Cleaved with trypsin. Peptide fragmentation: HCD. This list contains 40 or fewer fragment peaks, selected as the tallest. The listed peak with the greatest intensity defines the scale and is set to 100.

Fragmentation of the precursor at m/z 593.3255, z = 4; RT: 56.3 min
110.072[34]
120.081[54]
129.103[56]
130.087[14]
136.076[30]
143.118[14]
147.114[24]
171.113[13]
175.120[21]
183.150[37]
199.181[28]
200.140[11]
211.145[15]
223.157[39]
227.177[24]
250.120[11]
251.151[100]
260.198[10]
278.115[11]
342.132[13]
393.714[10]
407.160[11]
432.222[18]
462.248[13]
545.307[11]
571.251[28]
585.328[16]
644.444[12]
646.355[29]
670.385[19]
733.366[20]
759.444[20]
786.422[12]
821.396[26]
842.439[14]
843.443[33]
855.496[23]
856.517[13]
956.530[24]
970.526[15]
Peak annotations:
ion	m/z
H immonium	110.072
F immonium	120.081
y1-H2O	129.103
y1-NH3	130.087
LG-CO internal	143.118
y1	147.114
LG internal	171.113
PL-CO internal	183.150
IL-CO internal	199.181
AK internal	200.140
PL internal	211.145
a2	223.157
IL internal	227.177
b2	251.151
y2	260.198
b5	462.248
PGGPFD internal	571.251
y11++	585.328
y13++	670.385
b8	821.396
y8	855.496
y9	970.526
Candidate: LHPGGPFDPLGLAKDPDQAAILK, 90%
Formula: C109H172N28O31 | Precursor mass error: -0.6 ppm | Matched intensity: 66% | Bond coverage: 9 of 22 | Precursor neutral mass: 2369.273 Da